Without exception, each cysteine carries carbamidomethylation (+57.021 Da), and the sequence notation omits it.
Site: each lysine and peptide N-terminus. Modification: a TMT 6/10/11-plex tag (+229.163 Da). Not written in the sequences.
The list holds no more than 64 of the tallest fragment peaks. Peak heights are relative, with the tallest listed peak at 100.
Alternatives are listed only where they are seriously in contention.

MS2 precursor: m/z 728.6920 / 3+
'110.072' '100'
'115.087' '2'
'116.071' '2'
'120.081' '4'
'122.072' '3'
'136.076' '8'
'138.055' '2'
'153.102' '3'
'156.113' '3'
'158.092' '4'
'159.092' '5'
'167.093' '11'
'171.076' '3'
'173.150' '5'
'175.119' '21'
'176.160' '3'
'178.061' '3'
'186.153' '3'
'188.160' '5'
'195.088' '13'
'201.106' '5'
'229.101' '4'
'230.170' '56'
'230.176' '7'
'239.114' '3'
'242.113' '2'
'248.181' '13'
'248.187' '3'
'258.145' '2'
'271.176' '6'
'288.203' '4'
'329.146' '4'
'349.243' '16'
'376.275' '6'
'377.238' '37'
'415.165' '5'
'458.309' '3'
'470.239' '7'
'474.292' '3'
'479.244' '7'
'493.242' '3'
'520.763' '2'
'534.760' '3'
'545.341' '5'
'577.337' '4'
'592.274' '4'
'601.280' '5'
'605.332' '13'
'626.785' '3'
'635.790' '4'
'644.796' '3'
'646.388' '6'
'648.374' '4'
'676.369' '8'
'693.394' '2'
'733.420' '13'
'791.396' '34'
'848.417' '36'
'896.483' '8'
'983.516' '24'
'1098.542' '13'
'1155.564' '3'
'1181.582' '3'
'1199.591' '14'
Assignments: 110.072 -> immonium H, 120.081 -> immonium F, 136.076 -> immonium Y, 158.092 -> y1-NH3, 167.093 -> int GH-CO, 175.119 -> y1, 195.088 -> int GH, 201.106 -> int PM-CO, 229.101 -> int PM, 230.170 -> cleaved tag, 239.114 -> int HT, 258.145 -> int SAV, 271.176 -> y2-NH3, 288.203 -> y2, 349.243 -> a1, 377.238 -> b1, 415.165 -> int PMAD, 458.309 -> y4, 474.292 -> b2, 493.242 -> b7++, 534.760 -> b8-H2O++, 545.341 -> y5, 577.337 -> a3, 592.274 -> b9-H2O++, 601.280 -> b9++, 605.332 -> b3, 635.790 -> b10-H2O++, 644.796 -> b10++, 646.388 -> y6, 648.374 -> a4, 676.369 -> b4, 733.420 -> y7, 791.396 -> b5, 848.417 -> b6, 896.483 -> y8, 983.516 -> y9, 1098.542 -> y10, 1181.582 -> y11-H2O, 1199.591 -> y11
First choice: FPMADGHTDSYSTSAVLR (confident, 99%)
Modifications: only the fixed ones | Elemental formula: C92[13C]4H147N24[15N]O31S | Calculated mass: 2183.0520 Da | Bonds covered: 16 of 17 | From protein: Liprin-alpha-1 (PPFIA1, Q13136) | Protein positions: 536-553 | Precursor neutral mass: 2183.054 Da | Stretches of unproven order: A15-V16

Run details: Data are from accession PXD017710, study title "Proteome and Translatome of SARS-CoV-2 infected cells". The sample was obtained from Homo sapiens. Recorded for this sample: run type: fraction series; material: cells; fraction: 8. The proteins had been digested by trypsin. Spectra were recorded on Q Exactive HF using HCD fragmentation.